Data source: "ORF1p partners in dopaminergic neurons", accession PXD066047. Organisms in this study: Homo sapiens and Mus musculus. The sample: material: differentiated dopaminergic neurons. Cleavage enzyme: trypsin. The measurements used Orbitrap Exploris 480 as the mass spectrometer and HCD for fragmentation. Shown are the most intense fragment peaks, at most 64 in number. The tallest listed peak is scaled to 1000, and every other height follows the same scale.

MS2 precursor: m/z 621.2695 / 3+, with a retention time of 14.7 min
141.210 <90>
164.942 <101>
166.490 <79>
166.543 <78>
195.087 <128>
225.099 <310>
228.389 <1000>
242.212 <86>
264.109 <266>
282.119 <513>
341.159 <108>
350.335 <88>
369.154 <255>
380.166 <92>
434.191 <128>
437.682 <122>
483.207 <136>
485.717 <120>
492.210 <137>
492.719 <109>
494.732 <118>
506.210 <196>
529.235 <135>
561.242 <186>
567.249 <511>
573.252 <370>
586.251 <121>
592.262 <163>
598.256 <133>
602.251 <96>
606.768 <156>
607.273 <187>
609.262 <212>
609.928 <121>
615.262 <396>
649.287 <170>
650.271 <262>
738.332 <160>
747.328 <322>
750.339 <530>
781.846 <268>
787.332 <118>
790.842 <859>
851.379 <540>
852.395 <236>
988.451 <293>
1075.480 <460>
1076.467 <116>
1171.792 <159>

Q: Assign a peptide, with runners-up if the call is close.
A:
1) SGHSGSHHSHTTSQGRSD (prob. 0.99)

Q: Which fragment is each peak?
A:
434.191: y(4)+
649.287: y(6)+
750.339: y(7)+
851.379: y(8)+
988.451: y(9)+
494.732: y(9)++
1075.480: y(10)+
606.768: y(11)++
747.328: y(14)++
790.842: y(15)++
573.252: y(16)+++
592.262: y(17)+++
282.119: b(3)+
369.154: b(4)+
650.271: b(7)+
787.332: b(8)+
437.682: b(9)++
506.210: b(10)++
485.717: y(9)-H2O++
529.235: y(10)-H2O++
738.332: y(14)-H2O++
781.846: y(15)-H2O++
264.109: b(3)-H2O+
598.256: b(12)-H2O++
341.159: a(4)+
615.262: precursor-H2O+++
195.087: internal GH
225.099: internal HS
607.273: y(11)++ 13C